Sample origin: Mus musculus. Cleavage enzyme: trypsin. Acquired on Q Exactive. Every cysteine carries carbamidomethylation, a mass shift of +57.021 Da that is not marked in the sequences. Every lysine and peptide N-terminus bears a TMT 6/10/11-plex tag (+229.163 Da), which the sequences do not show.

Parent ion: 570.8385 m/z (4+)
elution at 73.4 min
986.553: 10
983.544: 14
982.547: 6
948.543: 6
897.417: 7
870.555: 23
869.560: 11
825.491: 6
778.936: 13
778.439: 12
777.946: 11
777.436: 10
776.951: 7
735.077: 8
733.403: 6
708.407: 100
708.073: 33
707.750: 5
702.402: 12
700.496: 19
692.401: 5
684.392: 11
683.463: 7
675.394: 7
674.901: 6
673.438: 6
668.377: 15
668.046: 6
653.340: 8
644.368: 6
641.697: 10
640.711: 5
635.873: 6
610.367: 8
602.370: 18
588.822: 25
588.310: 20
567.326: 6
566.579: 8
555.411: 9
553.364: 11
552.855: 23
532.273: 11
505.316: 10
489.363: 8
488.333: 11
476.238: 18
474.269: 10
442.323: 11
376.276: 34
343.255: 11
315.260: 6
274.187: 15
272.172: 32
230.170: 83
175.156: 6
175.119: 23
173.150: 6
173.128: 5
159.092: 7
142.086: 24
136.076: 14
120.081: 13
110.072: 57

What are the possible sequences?
MDKVEDELKEK, confident, 99%

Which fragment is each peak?
230.170 tag ion, 376.276 y1, 476.238 b2, 488.333 y4^2+, 505.316 y2, 552.855 y5^2+, 566.579 precursor-NH3^4+, 588.822 b6^2+, 602.370 y9^3+, 610.367 y6^2+, 640.711 y10^3+, 653.340 b7^2+

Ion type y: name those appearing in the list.
y1, y2, y4, y5, y6, y9 and y10.

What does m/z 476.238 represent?
Peak at m/z 476.238, assigned b2: the first 2 residues (MD), charge 1+.